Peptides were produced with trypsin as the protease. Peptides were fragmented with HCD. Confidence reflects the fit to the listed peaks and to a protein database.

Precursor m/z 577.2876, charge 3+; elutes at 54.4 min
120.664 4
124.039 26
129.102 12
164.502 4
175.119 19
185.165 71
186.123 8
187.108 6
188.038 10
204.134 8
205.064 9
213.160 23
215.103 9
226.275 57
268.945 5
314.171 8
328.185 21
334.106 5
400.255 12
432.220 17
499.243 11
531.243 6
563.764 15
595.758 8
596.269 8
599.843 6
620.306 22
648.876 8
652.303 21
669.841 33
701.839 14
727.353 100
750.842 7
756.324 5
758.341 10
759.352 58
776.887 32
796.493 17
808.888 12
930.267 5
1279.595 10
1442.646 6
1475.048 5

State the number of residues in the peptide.
15 amino acid residues.

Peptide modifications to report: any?
Yes, namely oxidation on M7.

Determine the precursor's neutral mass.
Mass (neutral) 1728.841 Da, computed as (m/z − 1.00728) × 3.

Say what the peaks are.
[(175.119, "y1+"), (185.165, "a2+"), (213.160, "b2+"), (314.171, "internal VDV"), (328.185, "b3+"), (432.220, "y4+"), (499.243, "y9-CH4SO++"), (531.243, "y9++"), (563.764, "y10-CH4SO++"), (595.758, "y10++"), (620.306, "y11-CH4SO++"), (652.303, "y11++"), (669.841, "y12-CH4SO++"), (701.839, "y12++"), (727.353, "y13-CH4SO++"), (750.842, "y13-NH3++"), (758.341, "y7+"), (759.352, "y13++"), (776.887, "y14-CH4SO++"), (808.888, "y14++")]

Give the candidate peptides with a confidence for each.
IVDVLEM(ox)RPNDAADR (very high)

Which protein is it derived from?
Carbonic anhydrase 1 (CAH1, P20507, Chlamydomonas reinhardtii), residues 140 to 154.

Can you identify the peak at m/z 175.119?
m/z 175.119 = y1+; the last residue (R), charge 1+.